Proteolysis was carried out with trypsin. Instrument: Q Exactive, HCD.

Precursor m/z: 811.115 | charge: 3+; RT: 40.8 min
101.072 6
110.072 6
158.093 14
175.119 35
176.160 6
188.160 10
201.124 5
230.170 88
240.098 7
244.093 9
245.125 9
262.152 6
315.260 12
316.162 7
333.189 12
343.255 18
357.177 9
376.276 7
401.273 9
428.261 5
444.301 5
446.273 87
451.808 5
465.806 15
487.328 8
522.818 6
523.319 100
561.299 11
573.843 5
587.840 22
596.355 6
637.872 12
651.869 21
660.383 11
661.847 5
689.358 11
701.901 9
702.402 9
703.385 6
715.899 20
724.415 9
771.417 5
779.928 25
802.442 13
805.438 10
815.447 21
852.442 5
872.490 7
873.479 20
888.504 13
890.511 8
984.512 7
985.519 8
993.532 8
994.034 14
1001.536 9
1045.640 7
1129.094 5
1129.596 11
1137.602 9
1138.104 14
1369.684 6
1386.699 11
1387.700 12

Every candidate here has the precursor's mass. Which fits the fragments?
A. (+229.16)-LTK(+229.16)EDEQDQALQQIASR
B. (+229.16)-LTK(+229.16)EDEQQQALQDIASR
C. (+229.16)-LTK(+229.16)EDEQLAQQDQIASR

Best fit: B
Totals of matched b and y ions: 16 for A, 22 for B and 16 for C.

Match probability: 99%
Ion assignments: 101.07: immonium Q, 158.09: y1-NH3, 175.12: y1, 230.17: intact tag, 244.09: int. QD, 245.13: y2-NH3, 262.15: y2, 315.26: a1, 316.16: y3-NH3, 333.19: y3, 343.26: b1, 357.18: int. LQD, 428.26: y4-H2O, 444.30: b2, 446.27: y4, 465.81: b4^2, 523.32: b5^2, 561.30: y5, 587.84: b6^2, 651.87: b7^2, 689.36: y6, 703.39: int. TK(+229.16)ED, 715.90: b8^2, 771.42: b9-NH3^2, 779.93: b9^2, 802.44: y7, 805.44: p-NH3^3, 815.45: b10^2, 873.48: y8, 984.51: y9-NH3, 985.52: y15-H2O^2, 993.53: b13^2, 994.03: b13^2 M+1, 1001.54: y9, 1045.64: b5, 1129.60: y10, 1386.70: y12, 1387.70: y12 M+1